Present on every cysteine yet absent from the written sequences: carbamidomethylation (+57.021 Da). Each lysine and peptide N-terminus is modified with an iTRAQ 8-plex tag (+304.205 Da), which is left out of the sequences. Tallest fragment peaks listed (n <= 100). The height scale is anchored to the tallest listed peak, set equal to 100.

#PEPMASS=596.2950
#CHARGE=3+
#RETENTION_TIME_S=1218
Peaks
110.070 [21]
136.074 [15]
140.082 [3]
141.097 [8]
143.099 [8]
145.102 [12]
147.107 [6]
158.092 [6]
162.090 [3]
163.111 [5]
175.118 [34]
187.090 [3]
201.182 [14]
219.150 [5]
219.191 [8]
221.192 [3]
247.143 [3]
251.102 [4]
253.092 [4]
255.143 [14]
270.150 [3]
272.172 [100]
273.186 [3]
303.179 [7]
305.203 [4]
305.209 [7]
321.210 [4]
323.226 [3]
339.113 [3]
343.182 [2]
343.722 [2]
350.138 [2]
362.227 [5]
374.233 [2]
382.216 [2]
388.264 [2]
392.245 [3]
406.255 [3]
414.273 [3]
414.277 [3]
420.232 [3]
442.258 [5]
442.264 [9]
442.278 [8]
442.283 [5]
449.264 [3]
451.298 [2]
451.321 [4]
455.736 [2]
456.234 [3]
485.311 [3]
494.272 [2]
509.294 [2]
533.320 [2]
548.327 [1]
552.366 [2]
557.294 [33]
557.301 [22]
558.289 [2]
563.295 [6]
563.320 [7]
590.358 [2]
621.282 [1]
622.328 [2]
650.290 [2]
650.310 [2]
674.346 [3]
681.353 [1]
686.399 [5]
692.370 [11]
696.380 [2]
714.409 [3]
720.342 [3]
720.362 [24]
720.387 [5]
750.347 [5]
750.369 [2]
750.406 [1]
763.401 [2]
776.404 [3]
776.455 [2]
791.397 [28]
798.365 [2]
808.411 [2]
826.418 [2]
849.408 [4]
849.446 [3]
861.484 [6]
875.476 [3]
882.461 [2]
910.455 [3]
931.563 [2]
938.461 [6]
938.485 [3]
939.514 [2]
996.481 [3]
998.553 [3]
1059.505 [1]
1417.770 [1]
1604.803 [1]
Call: HDYAFVEFSDPR
ID confidence: very high
Modifications: only the fixed ones
Elemental formula: C75[13C]7H115N20[15N]O24
Calculated monoisotopic mass: 1785.8629 Da
Precursor error: +0.1 ppm
Intensity explained: 51%
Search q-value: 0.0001
Neutral mass: 1785.863 Da
Peak identities:
110.070	imm(H)
136.074	imm(Y)
158.092	y1-NH3+
175.118	y1+
219.150	internal-FV-CO
247.143	internal-FV
255.143	y2-NH3+
270.150	b2-H2O++
272.172	y2+
414.277	a1+
442.278	b1+
557.301	b2+
692.370	a3+
720.362	b3+
750.347	y6+
763.401	a4+
791.397	b4+
849.408	y7+
938.461	b5+
996.481	y8+

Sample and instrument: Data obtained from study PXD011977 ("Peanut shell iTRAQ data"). Source organism: Arachis hypogaea. Proteins were cut into peptides with trypsin. Analysis was carried out on TripleTOF 5600.